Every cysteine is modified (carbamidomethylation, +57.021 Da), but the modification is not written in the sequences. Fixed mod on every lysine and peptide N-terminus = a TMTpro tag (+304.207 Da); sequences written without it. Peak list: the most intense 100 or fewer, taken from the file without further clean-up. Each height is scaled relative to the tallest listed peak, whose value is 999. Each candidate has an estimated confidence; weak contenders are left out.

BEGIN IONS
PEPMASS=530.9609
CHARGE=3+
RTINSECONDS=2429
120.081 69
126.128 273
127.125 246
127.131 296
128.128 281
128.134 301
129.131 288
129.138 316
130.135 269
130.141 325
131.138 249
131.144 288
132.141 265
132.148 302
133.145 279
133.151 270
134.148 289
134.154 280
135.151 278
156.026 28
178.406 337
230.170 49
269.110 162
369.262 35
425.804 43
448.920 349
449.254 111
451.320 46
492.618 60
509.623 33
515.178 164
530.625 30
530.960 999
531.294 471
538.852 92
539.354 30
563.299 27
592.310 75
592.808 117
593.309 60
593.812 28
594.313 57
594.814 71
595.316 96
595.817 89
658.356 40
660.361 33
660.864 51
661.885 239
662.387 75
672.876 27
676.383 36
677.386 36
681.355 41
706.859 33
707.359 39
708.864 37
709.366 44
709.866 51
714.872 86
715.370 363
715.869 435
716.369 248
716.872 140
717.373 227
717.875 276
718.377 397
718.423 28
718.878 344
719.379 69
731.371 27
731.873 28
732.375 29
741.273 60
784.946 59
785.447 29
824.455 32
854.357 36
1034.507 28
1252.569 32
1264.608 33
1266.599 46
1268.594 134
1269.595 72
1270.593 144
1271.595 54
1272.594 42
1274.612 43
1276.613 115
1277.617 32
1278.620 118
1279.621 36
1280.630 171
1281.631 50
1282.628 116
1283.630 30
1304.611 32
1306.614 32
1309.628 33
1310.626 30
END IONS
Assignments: 156.026 y1 +D[Cation:Na]; 269.110 y2 +I; 515.178 y4 +MD; 741.273 y6 +PE; 854.357 y7 +L; 369.262 b1++ +K; 425.804 b2++ +L; 538.852 b4++ +PE; 661.885 b6++ +MD; 718.423 b7++ +I; 530.960 parent+++; 126.128 reporter; 127.125 reporter; 127.131 reporter; 128.128 reporter; 128.134 reporter; 129.131 reporter; 129.138 reporter; 130.135 reporter; 130.141 reporter; 131.138 reporter; 131.144 reporter; 132.141 reporter; 132.148 reporter; 133.145 reporter; 133.151 reporter; 134.148 reporter; 134.154 reporter; 135.151 reporter; 531.294 parent+++ isotope; 539.354 b4++ isotope; 662.387 b6++ isotope
Peptide call: KLPEMDID with a sodium ion in place of a proton (+21.982 Da) (unlocalised) (40%)
Precursor neutral mass: 1589.861 Da

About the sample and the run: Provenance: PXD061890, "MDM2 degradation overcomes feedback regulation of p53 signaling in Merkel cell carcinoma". Sample organism: Homo sapiens. The protease here was trypsin. Which instrument and fragmentation? Orbitrap Fusion Lumos and HCD.